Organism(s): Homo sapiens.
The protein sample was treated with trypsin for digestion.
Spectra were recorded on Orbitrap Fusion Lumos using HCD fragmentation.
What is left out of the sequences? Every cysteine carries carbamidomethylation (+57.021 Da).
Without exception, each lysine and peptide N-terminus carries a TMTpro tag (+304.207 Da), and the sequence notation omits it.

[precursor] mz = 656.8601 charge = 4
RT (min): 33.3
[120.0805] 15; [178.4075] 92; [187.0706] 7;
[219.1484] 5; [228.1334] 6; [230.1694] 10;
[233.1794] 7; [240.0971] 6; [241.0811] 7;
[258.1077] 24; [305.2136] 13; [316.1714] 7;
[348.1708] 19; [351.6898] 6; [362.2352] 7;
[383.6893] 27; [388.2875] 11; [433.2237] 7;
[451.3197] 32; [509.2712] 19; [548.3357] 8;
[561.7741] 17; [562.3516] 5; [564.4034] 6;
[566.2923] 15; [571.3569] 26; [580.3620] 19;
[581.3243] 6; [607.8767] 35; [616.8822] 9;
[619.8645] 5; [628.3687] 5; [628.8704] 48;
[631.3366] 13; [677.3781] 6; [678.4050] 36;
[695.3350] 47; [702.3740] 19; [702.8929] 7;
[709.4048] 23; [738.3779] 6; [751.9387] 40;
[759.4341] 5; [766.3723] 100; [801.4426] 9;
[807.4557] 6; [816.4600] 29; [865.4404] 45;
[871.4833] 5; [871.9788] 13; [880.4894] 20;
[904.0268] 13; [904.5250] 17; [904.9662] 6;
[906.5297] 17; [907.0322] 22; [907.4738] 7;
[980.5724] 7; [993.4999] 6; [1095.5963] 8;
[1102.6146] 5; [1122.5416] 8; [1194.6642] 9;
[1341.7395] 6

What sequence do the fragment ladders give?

Neutral mass 2623.411 Da (precursor m/z 656.8601, 4+).

The y series is read from the C-terminus and starts from water plus a proton (19.018):
y1 451.3197: +432.3019 = K(+304.21)
y2 580.3620: +129.0423 = E
y3 709.4048: +129.0428 = E
Gap from the last y ion to MH+: 1915.01 = residues left unassigned

Reading the b ions from the N-terminus, with a proton (1.007) as the start:
b1 362.2352: +361.2279 = G with the terminal +304.21
b2 509.2712: +147.0360 = M(+15.99)
b3 566.2923: +57.0211 = G
b4 695.3350: +129.0427 = E
b5 766.3723: +71.0373 = A
b6 865.4404: +99.0681 = V
b7 993.4999: +128.0595 = Q
b8 1122.5416: +129.0417 = E

Joining the ladders at b 1122.5416 and y 709.4048: 793.48 = residues left unassigned

Result: GM[+15.9949]GEAVQE<793.48>EEK, incomplete where a mass is shown.

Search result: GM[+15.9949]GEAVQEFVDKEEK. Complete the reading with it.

793.48: FVDK[+304.2071], 793.466 by calculation
Its calculated mass is 2623.399 Da, and the precursor gives 2623.411.

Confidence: 99%
Peak assignments: y1 (451.3197), y2 (580.3620), y3 (709.4048), y4 2+ (571.3569), y5 2+ (628.8704), y6 2+ (678.4050), y7 2+ (751.9387), y8 2+ (816.4600), y9 2+ (880.4894), b1 (362.2352), b2 (509.2712), b3 (566.2923), b4 (695.3350), b5 (766.3723), b6 (865.4404), b7 (993.4999), b8 (1122.5416), y2-H2O (562.3516), y5-H2O 2+ (619.8645), y8-H2O 2+ (807.4557), y9-H2O 2+ (871.4833), y9-NH3 2+ (871.9788), b4-CH4SO (631.3366), b5-CH4SO (702.3740), b6-CH4SO (801.4426), a5 (738.3779), internal-GE (187.0706), internal-VQ (228.1334), internal-QE-H2O (240.0971), internal-QE (258.1077), internal-DK (548.3357), internal-DKE (677.3781), imm(F) (120.0805), whole tag (305.2136)